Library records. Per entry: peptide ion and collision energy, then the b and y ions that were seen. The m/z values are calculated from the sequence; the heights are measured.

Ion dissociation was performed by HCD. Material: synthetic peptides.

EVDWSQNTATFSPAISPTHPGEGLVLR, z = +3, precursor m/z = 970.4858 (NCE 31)
175.119 66 y(1)
229.118 10 b(2)
288.203 19 y(2)
344.145 38 b(3)
387.271 7 y(3)
489.280 6 y(9)++
530.225 14 b(4)
539.804 5 y(10)++
557.377 25 y(5)
588.330 36 y(11)++
617.257 13 b(5)
631.846 33 y(12)++
688.388 17 y(13)++
723.907 4 y(14)++
743.441 1 y(7)
745.315 7 b(6)
772.433 100 y(15)++
815.949 36 y(16)++
840.494 88 y(8)
859.358 10 b(7)
889.483 28 y(17)++
940.007 42 y(18)++
960.406 3 b(8)
975.526 22 y(19)++
977.553 19 y(9)
1026.050 18 y(20)++
1078.600 5 y(10)
1083.071 10 y(21)++
1112.519 9 b(21)++
1147.100 8 y(22)++
1175.653 63 y(11)
1190.616 12 y(23)++
1262.685 60 y(12)
1279.559 3 b(11)
1341.170 12 y(25)++
1375.769 11 y(13)
1446.806 15 y(14)
1543.859 59 y(15)
1630.891 7 y(16)
1777.960 2 y(17)

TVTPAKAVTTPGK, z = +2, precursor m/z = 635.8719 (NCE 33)
147.113 16 y(1)
201.123 100 b(2)
204.134 14 y(2)
301.187 100 y(3)
302.171 28 b(3)
401.245 4 y(8)++
402.235 10 y(4)
436.764 5 y(9)++
485.290 82 y(10)++
485.782 44 b(10)++
503.282 10 y(5)
535.814 78 y(11)++
602.351 9 y(6)
669.393 46 b(7)
673.388 28 y(7)
801.483 16 y(8)
872.520 17 y(9)
969.573 98 y(10)
970.557 54 b(10)
1070.620 40 y(11)

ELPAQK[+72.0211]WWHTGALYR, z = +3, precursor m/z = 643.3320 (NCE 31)
175.119 64 y(1)
243.134 43 b(2)
290.166 3 y(5)++
338.182 11 y(2)
340.187 3 b(3)
340.690 1 y(6)++
370.203 1 b(6)++
409.219 46 y(7)++
451.266 12 y(3)
502.259 19 y(8)++
522.303 7 y(4)
539.282 1 b(5)
579.325 73 y(5)
595.299 24 y(9)++
675.336 9 b(10)++
680.373 100 y(6)
695.357 58 y(10)++
739.365 2 b(12)++
739.398 2 b(6)
759.386 48 y(11)++
794.905 90 y(12)++
795.907 25 b(13)++
817.432 98 y(7)
843.431 81 y(13)++
899.973 2 y(14)++
925.478 1 b(7)
1003.511 50 y(8)
1189.590 53 y(9)
1389.706 8 y(10)
1517.765 1 y(11)
1590.806 2 b(13)

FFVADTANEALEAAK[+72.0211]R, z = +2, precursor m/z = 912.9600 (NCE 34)
175.119 71 y(1)
295.144 21 b(2)
375.235 100 y(2)
517.309 7 y(4)
830.473 7 y(7)
1073.559 19 y(9)
1144.596 14 y(10)
1245.643 9 y(11)
1360.670 11 y(12)
1431.707 17 y(13)

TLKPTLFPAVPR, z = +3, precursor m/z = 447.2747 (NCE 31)
175.119 12 y(1)
186.124 2 y(3)++
215.139 6 b(2)
270.169 58 y(5)++
271.171 3 b(5)++
272.172 16 y(2)
343.234 3 b(3)
371.240 8 y(3)
401.247 1 b(7)++
440.287 8 b(4)
442.277 26 y(4)
449.773 1 b(8)++
499.295 1 y(9)++
539.330 100 y(5)
541.334 13 b(5)
563.343 4 y(10)++
654.419 30 b(6)
686.398 4 y(6)
799.482 1 y(7)
801.487 12 b(7)
969.577 1 b(9)
997.583 1 y(9)

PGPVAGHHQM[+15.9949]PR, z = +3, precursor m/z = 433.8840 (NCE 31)
155.081 66 b(2)
175.119 4 y(1)
252.134 3 b(3)
272.172 13 y(2)
274.136 1 y(4)++
308.664 1 b(7)++
342.666 27 y(5)++
351.203 3 b(4)
377.193 4 b(8)++
411.195 14 y(6)++
419.207 10 y(3)
422.240 2 b(5)
439.706 12 y(7)++
441.222 2 b(9)++
475.225 55 y(8)++
479.261 3 b(6)
514.740 2 b(10)++
524.759 27 y(9)++
547.266 22 y(4)
563.267 1 b(11)++
573.285 52 y(10)++
601.796 100 y(11)++
616.320 9 b(7)
684.325 26 y(5)
753.379 1 b(8)
821.384 6 y(6)
878.405 11 y(7)
949.442 8 y(8)
1048.510 2 y(9)

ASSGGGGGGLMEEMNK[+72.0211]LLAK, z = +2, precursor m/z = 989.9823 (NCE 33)
147.113 43 y(1)
159.076 13 b(2)
218.150 49 y(2)
331.234 39 y(3)
417.173 5 b(6)
444.318 34 y(4)
588.237 5 b(9)
644.434 21 y(5)
701.321 12 b(10)
758.477 27 y(6)
768.327 9 b(16)++
889.518 33 y(7)
954.464 11 y(19)++
1018.560 47 y(8)
1147.603 70 y(9)
1278.643 100 y(10)
1391.727 19 y(11)
1448.749 27 y(12)
1505.770 18 y(13)
1562.792 14 y(14)

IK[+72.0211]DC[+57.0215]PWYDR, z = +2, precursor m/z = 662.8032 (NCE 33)
175.119 100 y(1)
290.146 12 y(2)
314.207 30 b(2)
368.674 3 y(5)++
429.234 19 b(3)
453.209 16 y(3)
639.289 9 y(4)
736.341 78 y(5)

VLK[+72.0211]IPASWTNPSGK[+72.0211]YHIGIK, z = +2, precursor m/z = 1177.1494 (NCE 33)
147.113 7 y(1)
213.160 5 b(2)
317.218 7 y(3)
413.276 100 b(3)
526.360 8 b(4)
567.361 9 y(5)
730.425 6 y(6)
914.473 13 y(16)++
987.562 6 y(8)
1171.647 22 y(10)
1285.690 8 y(11)
1386.738 17 y(12)
1659.849 7 y(14)
1827.939 29 y(16)

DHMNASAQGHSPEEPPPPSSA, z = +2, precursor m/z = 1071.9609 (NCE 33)
253.093 32 b(2)
384.134 29 b(3)
458.225 80 y(5)
555.277 69 y(6)
652.330 100 y(7)
794.826 30 b(15)++
880.398 32 y(18)++
1007.468 33 y(10)
1491.592 31 b(14)